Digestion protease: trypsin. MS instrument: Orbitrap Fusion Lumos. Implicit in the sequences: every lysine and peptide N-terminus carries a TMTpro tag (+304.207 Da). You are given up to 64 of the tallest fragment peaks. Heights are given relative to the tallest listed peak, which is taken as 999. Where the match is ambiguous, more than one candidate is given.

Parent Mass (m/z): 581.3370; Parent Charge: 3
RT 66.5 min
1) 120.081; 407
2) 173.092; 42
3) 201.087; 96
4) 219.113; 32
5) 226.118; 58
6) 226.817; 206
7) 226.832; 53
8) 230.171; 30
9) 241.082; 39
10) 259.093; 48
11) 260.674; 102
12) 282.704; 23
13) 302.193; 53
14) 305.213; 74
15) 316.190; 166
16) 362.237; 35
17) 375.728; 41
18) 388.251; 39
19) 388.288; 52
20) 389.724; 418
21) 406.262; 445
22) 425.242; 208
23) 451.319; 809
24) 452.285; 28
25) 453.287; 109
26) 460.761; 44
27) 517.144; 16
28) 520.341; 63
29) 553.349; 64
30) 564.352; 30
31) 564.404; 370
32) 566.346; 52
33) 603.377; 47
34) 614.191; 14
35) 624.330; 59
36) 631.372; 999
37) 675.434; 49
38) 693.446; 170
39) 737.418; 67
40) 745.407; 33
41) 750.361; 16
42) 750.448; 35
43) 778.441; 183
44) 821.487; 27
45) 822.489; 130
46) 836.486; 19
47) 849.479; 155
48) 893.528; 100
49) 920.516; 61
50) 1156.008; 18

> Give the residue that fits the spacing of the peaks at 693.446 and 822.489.
The residue matching the gap of 129.043 is glutamate (E), residue mass 129.043.

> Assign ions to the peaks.
* 631.37 = b3
* 451.32 = y1
* 406.26 = b1
* 120.08 = immonium F
* 564.40 = y2
* 778.44 = b4
* 693.45 = y3
* 849.48 = b5
* 822.49 = y4
* 893.53 = y5
* 201.09 = internal AE
* 305.21 = intact tag
* 920.52 = b6
* 226.12 = internal PQ
* 675.43 = y3-H2O
* 259.09 = internal EE
* 603.38 = a3
* 173.09 = internal AE-CO
* 241.08 = internal EE-H2O
* 750.45 = a4
* 219.11 = internal FA
* 821.49 = a5
* 282.70 = y2++

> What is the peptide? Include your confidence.
TPQFAAEELK, probability 0.99